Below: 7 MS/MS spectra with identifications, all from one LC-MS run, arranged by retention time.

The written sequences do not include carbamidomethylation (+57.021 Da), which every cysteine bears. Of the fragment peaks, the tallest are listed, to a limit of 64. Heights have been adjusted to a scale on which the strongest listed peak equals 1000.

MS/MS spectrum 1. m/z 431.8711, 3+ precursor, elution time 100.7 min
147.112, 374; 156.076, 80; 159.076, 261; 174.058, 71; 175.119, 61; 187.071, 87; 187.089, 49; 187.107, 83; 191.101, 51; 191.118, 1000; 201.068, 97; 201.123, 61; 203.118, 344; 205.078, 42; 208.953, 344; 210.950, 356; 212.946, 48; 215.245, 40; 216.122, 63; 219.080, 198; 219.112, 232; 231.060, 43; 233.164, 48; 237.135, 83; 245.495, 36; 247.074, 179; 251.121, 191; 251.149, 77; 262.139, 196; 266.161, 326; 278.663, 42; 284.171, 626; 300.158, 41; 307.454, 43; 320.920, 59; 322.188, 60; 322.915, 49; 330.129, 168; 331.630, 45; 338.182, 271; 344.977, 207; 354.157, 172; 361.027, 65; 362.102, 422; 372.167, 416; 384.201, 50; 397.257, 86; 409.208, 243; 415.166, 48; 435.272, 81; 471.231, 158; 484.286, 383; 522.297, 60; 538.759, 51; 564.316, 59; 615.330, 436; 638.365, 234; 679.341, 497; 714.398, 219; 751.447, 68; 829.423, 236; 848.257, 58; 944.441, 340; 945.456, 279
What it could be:
#1 AFMDDVMSLHK - confident
Ions assigned:
147.112, 374 y1; 156.076, 80 unassigned; 159.076, 261 unassigned; 174.058, 71 unassigned; 175.119, 61 unassigned; 187.071, 87 unassigned; 187.089, 49 unassigned; 187.107, 83 unassigned; 191.101, 51 unassigned; 191.118, 1000 a2; 201.068, 97 unassigned; 201.123, 61 unassigned; 203.118, 344 unassigned; 205.078, 42 unassigned; 208.953, 344 unassigned; 210.950, 356 unassigned; 212.946, 48 unassigned; 215.245, 40 unassigned; 216.122, 63 unassigned; 219.080, 198 unassigned; 219.112, 232 b2; 231.060, 43 unassigned; 233.164, 48 unassigned; 237.135, 83 unassigned; 245.495, 36 unassigned; 247.074, 179 unassigned; 251.121, 191 unassigned; 251.149, 77 unassigned; 262.139, 196 unassigned; 266.161, 326 y2-H2O; 278.663, 42 unassigned; 284.171, 626 y2; 300.158, 41 unassigned; 307.454, 43 unassigned; 320.920, 59 unassigned; 322.188, 60 unassigned; 322.915, 49 unassigned; 330.129, 168 int(DDV); 331.630, 45 unassigned; 338.182, 271 int(SLH); 344.977, 207 unassigned; 354.157, 172 unassigned; 361.027, 65 unassigned; 362.102, 422 int(MDD); 372.167, 416 unassigned; 384.201, 50 unassigned; 397.257, 86 y3; 409.208, 243 unassigned; 415.166, 48 unassigned; 435.272, 81 unassigned; 471.231, 158 unassigned; 484.286, 383 y4; 522.297, 60 unassigned; 538.759, 51 unassigned; 564.316, 59 unassigned; 615.330, 436 y5; 638.365, 234 unassigned; 679.341, 497 unassigned; 714.398, 219 y6; 751.447, 68 unassigned; 829.423, 236 y7; 848.257, 58 unassigned; 944.441, 340 y8; 945.456, 279 unassigned

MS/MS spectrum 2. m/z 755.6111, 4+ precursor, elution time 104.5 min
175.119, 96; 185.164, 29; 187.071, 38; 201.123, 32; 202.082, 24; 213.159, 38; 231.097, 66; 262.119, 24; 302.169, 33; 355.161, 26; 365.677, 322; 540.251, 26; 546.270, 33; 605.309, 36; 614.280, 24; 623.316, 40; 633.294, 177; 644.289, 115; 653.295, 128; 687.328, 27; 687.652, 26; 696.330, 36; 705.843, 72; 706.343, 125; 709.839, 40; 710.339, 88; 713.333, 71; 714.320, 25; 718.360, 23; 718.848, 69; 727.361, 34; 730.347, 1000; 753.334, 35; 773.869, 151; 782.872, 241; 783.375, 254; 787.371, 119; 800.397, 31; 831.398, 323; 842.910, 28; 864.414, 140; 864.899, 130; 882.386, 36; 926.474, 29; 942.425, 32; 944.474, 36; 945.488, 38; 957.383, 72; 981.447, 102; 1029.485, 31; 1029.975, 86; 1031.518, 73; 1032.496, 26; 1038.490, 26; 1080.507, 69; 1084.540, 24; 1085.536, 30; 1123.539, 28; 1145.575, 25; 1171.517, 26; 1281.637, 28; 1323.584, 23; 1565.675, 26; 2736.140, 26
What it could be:
#1 EGVSIHPYHDSTLQYFNSLTPSQQDR - confident
Ions assigned:
175.119, 96 y1; 185.164, 29 unassigned; 187.071, 38 b2; 201.123, 32 int(SI); 202.082, 24 int(NS); 213.159, 38 unassigned; 231.097, 66 unassigned; 262.119, 24 int(FN); 302.169, 33 int(STL); 355.161, 26 b4-H2O; 365.677, 322 y6++; 540.251, 26 unassigned; 546.270, 33 y4; 605.309, 36 b6-H2O; 614.280, 24 unassigned; 623.316, 40 b6; 633.294, 177 y5; 644.289, 115 unassigned; 653.295, 128 b12-H2O++; 687.328, 27 unassigned; 687.652, 26 unassigned; 696.330, 36 unassigned; 705.843, 72 unassigned; 706.343, 125 unassigned; 709.839, 40 b13-H2O++; 710.339, 88 unassigned; 713.333, 71 y6-NH3; 714.320, 25 unassigned; 718.360, 23 unassigned; 718.848, 69 b13++; 727.361, 34 unassigned; 730.347, 1000 y6; 753.334, 35 unassigned; 773.869, 151 b14-H2O++; 782.872, 241 b14++; 783.375, 254 y13-H2O++; 787.371, 119 unassigned; 800.397, 31 unassigned; 831.398, 323 y7; 842.910, 28 unassigned; 864.414, 140 b15++; 864.899, 130 unassigned; 882.386, 36 unassigned; 926.474, 29 y8-H2O; 942.425, 32 unassigned; 944.474, 36 y8; 945.488, 38 unassigned; 957.383, 72 unassigned; 981.447, 102 unassigned; 1029.485, 31 b18-H2O++; 1029.975, 86 b18-NH3++; 1031.518, 73 y9; 1032.496, 26 unassigned; 1038.490, 26 b18++; 1080.507, 69 unassigned; 1084.540, 24 unassigned; 1085.536, 30 unassigned; 1123.539, 28 unassigned; 1145.575, 25 y10; 1171.517, 26 unassigned; 1281.637, 28 unassigned; 1323.584, 23 b12; 1565.675, 26 unassigned; 2736.140, 26 unassigned

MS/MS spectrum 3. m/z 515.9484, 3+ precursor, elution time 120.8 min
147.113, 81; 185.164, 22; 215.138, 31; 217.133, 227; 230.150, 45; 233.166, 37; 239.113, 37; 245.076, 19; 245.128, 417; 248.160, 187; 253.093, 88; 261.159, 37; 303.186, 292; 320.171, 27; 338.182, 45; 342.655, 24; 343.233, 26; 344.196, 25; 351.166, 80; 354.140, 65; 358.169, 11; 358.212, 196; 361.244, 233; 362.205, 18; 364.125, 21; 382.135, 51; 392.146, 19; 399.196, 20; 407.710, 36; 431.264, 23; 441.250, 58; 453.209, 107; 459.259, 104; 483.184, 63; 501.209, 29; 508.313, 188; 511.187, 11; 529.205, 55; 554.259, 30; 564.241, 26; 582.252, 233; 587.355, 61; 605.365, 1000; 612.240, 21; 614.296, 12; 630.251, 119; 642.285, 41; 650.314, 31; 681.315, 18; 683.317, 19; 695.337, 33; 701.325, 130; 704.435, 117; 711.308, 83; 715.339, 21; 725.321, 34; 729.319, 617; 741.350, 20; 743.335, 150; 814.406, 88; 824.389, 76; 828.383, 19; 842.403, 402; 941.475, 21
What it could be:
#1 VTHDEFLVPFLTK - confident
Ions assigned:
147.113, 81 y1; 185.164, 22 unassigned; 215.138, 31 int(LT); 217.133, 227 int(PF-CO); 230.150, 45 y2-H2O; 233.166, 37 int(FL-CO); 239.113, 37 int(TH); 245.076, 19 int(DE); 245.128, 417 int(PF); 248.160, 187 y2; 253.093, 88 int(HD); 261.159, 37 int(FL); 303.186, 292 y5++; 320.171, 27 b3-H2O; 338.182, 45 b3; 342.655, 24 unassigned; 343.233, 26 y3-H2O; 344.196, 25 int(VPF); 351.166, 80 unassigned; 354.140, 65 int(THD); 358.169, 11 unassigned; 358.212, 196 int(PFL); 361.244, 233 y3; 362.205, 18 int(FLT); 364.125, 21 int(HDE-H2O); 382.135, 51 int(HDE); 392.146, 19 int(DEF); 399.196, 20 unassigned; 407.710, 36 unassigned; 431.264, 23 unassigned; 441.250, 58 unassigned; 453.209, 107 b4; 459.259, 104 int(PFLT); 483.184, 63 int(THDE); 501.209, 29 unassigned; 508.313, 188 y4; 511.187, 11 unassigned; 529.205, 55 int(HDEF); 554.259, 30 a5; 564.241, 26 b5-H2O; 582.252, 233 b5; 587.355, 61 y5-H2O; 605.365, 1000 y5; 612.240, 21 unassigned; 614.296, 12 unassigned; 630.251, 119 unassigned; 642.285, 41 unassigned; 650.314, 31 unassigned; 681.315, 18 unassigned; 683.317, 19 unassigned; 695.337, 33 unassigned; 701.325, 130 a6; 704.435, 117 y6; 711.308, 83 b6-H2O; 715.339, 21 unassigned; 725.321, 34 unassigned; 729.319, 617 b6; 741.350, 20 unassigned; 743.335, 150 unassigned; 814.406, 88 a7; 824.389, 76 b7-H2O; 828.383, 19 unassigned; 842.403, 402 b7; 941.475, 21 b8

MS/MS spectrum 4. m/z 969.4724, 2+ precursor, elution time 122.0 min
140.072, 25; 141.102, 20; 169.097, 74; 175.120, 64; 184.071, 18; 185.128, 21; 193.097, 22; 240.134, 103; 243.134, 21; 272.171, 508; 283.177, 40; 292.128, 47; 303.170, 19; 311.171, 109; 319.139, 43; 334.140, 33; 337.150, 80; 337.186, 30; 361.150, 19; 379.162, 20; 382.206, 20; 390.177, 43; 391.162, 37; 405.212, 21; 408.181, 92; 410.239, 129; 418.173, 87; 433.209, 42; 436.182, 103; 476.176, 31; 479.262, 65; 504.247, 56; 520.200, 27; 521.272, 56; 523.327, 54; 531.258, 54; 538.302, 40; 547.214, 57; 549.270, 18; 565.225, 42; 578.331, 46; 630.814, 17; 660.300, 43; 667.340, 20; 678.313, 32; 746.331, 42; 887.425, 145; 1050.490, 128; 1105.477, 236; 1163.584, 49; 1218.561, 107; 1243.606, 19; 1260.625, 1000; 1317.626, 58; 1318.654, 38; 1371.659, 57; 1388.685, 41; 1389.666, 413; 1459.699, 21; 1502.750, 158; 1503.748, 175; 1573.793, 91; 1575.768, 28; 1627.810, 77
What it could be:
#1 GSGYAIEPLYGYETVYR - confident
Ions assigned:
140.072, 25 unassigned; 141.102, 20 unassigned; 169.097, 74 unassigned; 175.120, 64 y1; 184.071, 18 b3-H2O; 185.128, 21 int(AI); 193.097, 22 unassigned; 240.134, 103 unassigned; 243.134, 21 int(IE); 272.171, 508 unassigned; 283.177, 40 unassigned; 292.128, 47 int(GYA); 303.170, 19 unassigned; 311.171, 109 unassigned; 319.139, 43 unassigned; 334.140, 33 unassigned; 337.150, 80 unassigned; 337.186, 30 unassigned; 361.150, 19 unassigned; 379.162, 20 int(SGYA); 382.206, 20 unassigned; 390.177, 43 unassigned; 391.162, 37 unassigned; 405.212, 21 int(GYAI); 408.181, 92 unassigned; 410.239, 129 unassigned; 418.173, 87 b5-H2O; 433.209, 42 unassigned; 436.182, 103 b5; 476.176, 31 unassigned; 479.262, 65 unassigned; 504.247, 56 unassigned; 520.200, 27 unassigned; 521.272, 56 y4-NH3; 523.327, 54 unassigned; 531.258, 54 b6-H2O; 538.302, 40 y4; 547.214, 57 unassigned; 549.270, 18 b6; 565.225, 42 unassigned; 578.331, 46 unassigned; 630.814, 17 y10++; 660.300, 43 b7-H2O; 667.340, 20 y5; 678.313, 32 b7; 746.331, 42 unassigned; 887.425, 145 y7; 1050.490, 128 y8; 1105.477, 236 unassigned; 1163.584, 49 y9; 1218.561, 107 unassigned; 1243.606, 19 y10-NH3; 1260.625, 1000 y10; 1317.626, 58 unassigned; 1318.654, 38 unassigned; 1371.659, 57 y11-H2O; 1388.685, 41 unassigned; 1389.666, 413 y11; 1459.699, 21 unassigned; 1502.750, 158 y12; 1503.748, 175 y12 iso1; 1573.793, 91 y13; 1575.768, 28 unassigned; 1627.810, 77 unassigned

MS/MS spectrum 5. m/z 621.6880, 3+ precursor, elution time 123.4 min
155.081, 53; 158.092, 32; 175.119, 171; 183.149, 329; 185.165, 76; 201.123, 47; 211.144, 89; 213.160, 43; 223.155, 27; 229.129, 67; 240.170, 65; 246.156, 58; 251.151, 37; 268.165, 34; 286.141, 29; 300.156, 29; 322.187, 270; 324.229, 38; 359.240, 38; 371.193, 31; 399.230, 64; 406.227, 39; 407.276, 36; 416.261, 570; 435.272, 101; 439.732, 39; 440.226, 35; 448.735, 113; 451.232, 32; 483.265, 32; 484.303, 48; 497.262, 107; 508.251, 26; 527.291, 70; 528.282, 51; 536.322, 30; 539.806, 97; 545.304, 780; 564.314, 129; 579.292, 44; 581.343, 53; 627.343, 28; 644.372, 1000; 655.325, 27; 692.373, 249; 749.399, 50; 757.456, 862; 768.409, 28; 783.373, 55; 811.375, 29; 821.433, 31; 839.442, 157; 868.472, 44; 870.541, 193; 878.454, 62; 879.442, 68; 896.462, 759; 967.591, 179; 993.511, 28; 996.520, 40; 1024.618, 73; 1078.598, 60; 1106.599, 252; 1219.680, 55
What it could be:
#1 LAHIEQFGPILVEGLAR - confident
Ions assigned:
155.081, 53 int(GP); 158.092, 32 y1-NH3; 175.119, 171 y1; 183.149, 329 int(PI-CO); 185.165, 76 int(LV-CO); 201.123, 47 unassigned; 211.144, 89 int(PI); 213.160, 43 int(LV); 223.155, 27 int(HI-CO); 229.129, 67 y2-NH3; 240.170, 65 unassigned; 246.156, 58 y2; 251.151, 37 int(HI); 268.165, 34 int(GPI); 286.141, 29 int(VEG); 300.156, 29 int(EGL); 322.187, 270 b3; 324.229, 38 int(PIL); 359.240, 38 y3; 371.193, 31 int(IEQ); 399.230, 64 y4-NH3; 406.227, 39 unassigned; 407.276, 36 a4; 416.261, 570 y4; 435.272, 101 b4; 439.732, 39 b8-H2O++; 440.226, 35 b8-NH3++; 448.735, 113 b8++; 451.232, 32 int(AHIE); 483.265, 32 unassigned; 484.303, 48 y9++; 497.262, 107 b9++; 508.251, 26 int(HIEQ); 527.291, 70 y5-H2O; 528.282, 51 y5-NH3; 536.322, 30 a5; 539.806, 97 unassigned; 545.304, 780 y5; 564.314, 129 b5; 579.292, 44 unassigned; 581.343, 53 unassigned; 627.343, 28 y6-NH3; 644.372, 1000 y6; 655.325, 27 unassigned; 692.373, 249 b6; 749.399, 50 unassigned; 757.456, 862 y7; 768.409, 28 unassigned; 783.373, 55 unassigned; 811.375, 29 unassigned; 821.433, 31 b7-H2O; 839.442, 157 b7; 868.472, 44 a8; 870.541, 193 y8; 878.454, 62 b8-H2O; 879.442, 68 b8-NH3; 896.462, 759 b8; 967.591, 179 y9; 993.511, 28 b9; 996.520, 40 unassigned; 1024.618, 73 y10; 1078.598, 60 a10; 1106.599, 252 b10; 1219.680, 55 b11

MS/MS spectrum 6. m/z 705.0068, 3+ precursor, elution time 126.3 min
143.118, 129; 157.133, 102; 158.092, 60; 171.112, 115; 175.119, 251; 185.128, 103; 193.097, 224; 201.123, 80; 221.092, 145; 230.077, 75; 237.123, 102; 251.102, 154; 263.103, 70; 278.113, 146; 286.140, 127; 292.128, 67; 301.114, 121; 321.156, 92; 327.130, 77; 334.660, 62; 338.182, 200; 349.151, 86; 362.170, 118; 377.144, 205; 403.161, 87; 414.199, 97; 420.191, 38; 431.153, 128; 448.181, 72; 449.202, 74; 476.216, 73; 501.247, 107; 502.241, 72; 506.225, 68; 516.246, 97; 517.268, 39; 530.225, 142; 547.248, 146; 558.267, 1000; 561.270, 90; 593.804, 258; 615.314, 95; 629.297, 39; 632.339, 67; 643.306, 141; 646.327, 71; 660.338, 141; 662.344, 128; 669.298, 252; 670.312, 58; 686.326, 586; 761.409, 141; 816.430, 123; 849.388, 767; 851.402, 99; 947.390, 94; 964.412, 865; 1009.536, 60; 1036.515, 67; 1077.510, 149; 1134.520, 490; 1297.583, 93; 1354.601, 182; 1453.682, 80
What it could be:
#1 IANDFVVGYGLDYQGYYR - confident
Ions assigned:
143.118, 129 int(GL-CO); 157.133, 102 a2; 158.092, 60 y1-NH3; 171.112, 115 int(GL); 175.119, 251 y1; 185.128, 103 b2; 193.097, 224 int(GY-CO); 201.123, 80 unassigned; 221.092, 145 int(GY); 230.077, 75 int(ND); 237.123, 102 unassigned; 251.102, 154 unassigned; 263.103, 70 int(DF); 278.113, 146 int(GYG); 286.140, 127 int(GLD); 292.128, 67 int(YQ); 301.114, 121 int(AND); 321.156, 92 y2-NH3; 327.130, 77 unassigned; 334.660, 62 unassigned; 338.182, 200 y2; 349.151, 86 int(YQG); 362.170, 118 int(DFV); 377.144, 205 int(NDF); 403.161, 87 unassigned; 414.199, 97 b4; 420.191, 38 unassigned; 431.153, 128 unassigned; 448.181, 72 int(ANDF); 449.202, 74 int(YGLD); 476.216, 73 int(NDFV); 501.247, 107 y3; 502.241, 72 unassigned; 506.225, 68 unassigned; 516.246, 97 unassigned; 517.268, 39 unassigned; 530.225, 142 unassigned; 547.248, 146 unassigned; 558.267, 1000 y4; 561.270, 90 b5; 593.804, 258 unassigned; 615.314, 95 unassigned; 629.297, 39 unassigned; 632.339, 67 a6; 643.306, 141 b6-NH3; 646.327, 71 unassigned; 660.338, 141 b6; 662.344, 128 unassigned; 669.298, 252 y5-NH3; 670.312, 58 unassigned; 686.326, 586 y5; 761.409, 141 unassigned; 816.430, 123 b8; 849.388, 767 y6; 851.402, 99 unassigned; 947.390, 94 y7-NH3; 964.412, 865 y7; 1009.536, 60 unassigned; 1036.515, 67 b10; 1077.510, 149 y8; 1134.520, 490 y9; 1297.583, 93 y10; 1354.601, 182 y11; 1453.682, 80 y12

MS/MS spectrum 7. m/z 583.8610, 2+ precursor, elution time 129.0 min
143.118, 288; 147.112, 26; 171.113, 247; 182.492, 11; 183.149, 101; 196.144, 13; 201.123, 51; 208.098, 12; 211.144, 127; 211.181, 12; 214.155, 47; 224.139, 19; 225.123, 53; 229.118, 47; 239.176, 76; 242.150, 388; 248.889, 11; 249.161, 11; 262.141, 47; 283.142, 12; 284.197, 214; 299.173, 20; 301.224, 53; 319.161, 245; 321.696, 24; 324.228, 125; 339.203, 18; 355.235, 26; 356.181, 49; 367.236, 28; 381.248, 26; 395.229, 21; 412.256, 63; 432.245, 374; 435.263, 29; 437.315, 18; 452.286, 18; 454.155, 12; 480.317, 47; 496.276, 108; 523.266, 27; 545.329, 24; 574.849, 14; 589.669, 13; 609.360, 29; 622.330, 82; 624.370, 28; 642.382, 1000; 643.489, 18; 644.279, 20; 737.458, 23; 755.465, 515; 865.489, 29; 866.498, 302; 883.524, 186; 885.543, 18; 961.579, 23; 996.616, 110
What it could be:
#1 GLLQLPILGDK - confident
Ions assigned:
143.118, 288 a2; 147.112, 26 y1; 171.113, 247 b2; 182.492, 11 unassigned; 183.149, 101 int(LP-CO); 196.144, 13 unassigned; 201.123, 51 unassigned; 208.098, 12 unassigned; 211.144, 127 int(LP); 211.181, 12 unassigned; 214.155, 47 int(LQ-CO); 224.139, 19 unassigned; 225.123, 53 unassigned; 229.118, 47 unassigned; 239.176, 76 unassigned; 242.150, 388 int(LQ); 248.889, 11 unassigned; 249.161, 11 unassigned; 262.141, 47 y2; 283.142, 12 unassigned; 284.197, 214 b3; 299.173, 20 unassigned; 301.224, 53 unassigned; 319.161, 245 y3; 321.696, 24 y6++; 324.228, 125 int(LPI); 339.203, 18 int(QLP); 355.235, 26 int(LLQ); 356.181, 49 unassigned; 367.236, 28 unassigned; 381.248, 26 int(PILG); 395.229, 21 b4-NH3; 412.256, 63 b4; 432.245, 374 y4; 435.263, 29 unassigned; 437.315, 18 int(LPIL); 452.286, 18 int(LQLP); 454.155, 12 unassigned; 480.317, 47 unassigned; 496.276, 108 int(PILGD); 523.266, 27 unassigned; 545.329, 24 y5; 574.849, 14 unassigned; 589.669, 13 unassigned; 609.360, 29 unassigned; 622.330, 82 unassigned; 624.370, 28 y6-H2O; 642.382, 1000 y6; 643.489, 18 unassigned; 644.279, 20 unassigned; 737.458, 23 y7-H2O; 755.465, 515 y7; 865.489, 29 unassigned; 866.498, 302 y8-NH3; 883.524, 186 y8; 885.543, 18 unassigned; 961.579, 23 unassigned; 996.616, 110 y9

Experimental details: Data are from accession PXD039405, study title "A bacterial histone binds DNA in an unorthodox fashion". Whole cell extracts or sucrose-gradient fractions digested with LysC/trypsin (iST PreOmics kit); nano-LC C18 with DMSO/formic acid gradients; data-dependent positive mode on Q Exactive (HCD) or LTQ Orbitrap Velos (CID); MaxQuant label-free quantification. The sample: organism: Bdellovibrio bacteriovorus; material: cells; extract: whole cell extract; method: Q Exactive, HCD, 120 min gradient. Protease: trypsin. Fragmentation | HCD.